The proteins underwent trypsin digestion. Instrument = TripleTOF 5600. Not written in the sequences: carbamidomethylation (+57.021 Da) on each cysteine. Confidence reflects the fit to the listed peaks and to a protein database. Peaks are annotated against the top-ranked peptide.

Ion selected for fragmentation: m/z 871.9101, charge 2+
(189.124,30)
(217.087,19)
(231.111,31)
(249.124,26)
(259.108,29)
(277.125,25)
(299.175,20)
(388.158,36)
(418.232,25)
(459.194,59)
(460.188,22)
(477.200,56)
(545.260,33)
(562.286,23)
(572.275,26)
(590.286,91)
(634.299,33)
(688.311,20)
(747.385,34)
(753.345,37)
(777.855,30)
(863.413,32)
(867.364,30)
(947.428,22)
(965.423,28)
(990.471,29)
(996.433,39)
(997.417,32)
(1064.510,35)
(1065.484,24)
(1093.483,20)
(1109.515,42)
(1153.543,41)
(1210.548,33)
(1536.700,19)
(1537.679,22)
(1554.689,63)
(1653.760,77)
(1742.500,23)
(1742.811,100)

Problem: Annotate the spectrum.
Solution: 189.124 -> y2 | 418.232 -> y4 | 634.299 -> y6 | 747.385 -> y7 | 990.471 -> y9 | 1153.543 -> y10 | 477.200 -> b4 | 590.286 -> b5 | 753.345 -> b6 | 996.433 -> b8 | 1109.515 -> b9 | 1210.548 -> b10 | 1554.689 -> b13 | 1653.760 -> b14 | 259.108 -> b2-H2O | 388.158 -> b3-H2O | 459.194 -> b4-H2O | 572.275 -> b5-H2O | 1536.700 -> b13-H2O | 1537.679 -> b13-NH3 | 249.124 -> a2 | 562.286 -> a5 | 863.413 -> parent-NH3(2+) | 1742.811 -> parent

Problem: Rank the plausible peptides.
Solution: EFEAIYNELTDTQVA
How sure: 99%